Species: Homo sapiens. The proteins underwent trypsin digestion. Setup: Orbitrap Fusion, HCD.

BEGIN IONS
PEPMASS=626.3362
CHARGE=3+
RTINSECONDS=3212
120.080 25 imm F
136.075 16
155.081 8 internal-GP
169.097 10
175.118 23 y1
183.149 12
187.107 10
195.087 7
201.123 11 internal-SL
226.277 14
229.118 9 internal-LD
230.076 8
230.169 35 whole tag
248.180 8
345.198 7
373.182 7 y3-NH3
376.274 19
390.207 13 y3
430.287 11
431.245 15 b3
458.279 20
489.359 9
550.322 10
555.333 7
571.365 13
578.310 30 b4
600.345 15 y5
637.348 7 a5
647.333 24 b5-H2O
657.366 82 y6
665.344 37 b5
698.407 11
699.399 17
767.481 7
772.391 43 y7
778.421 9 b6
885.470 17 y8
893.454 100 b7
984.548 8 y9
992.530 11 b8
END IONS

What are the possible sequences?
1) [+229.1629]-GSGFSLDVIDGPISQR, 99%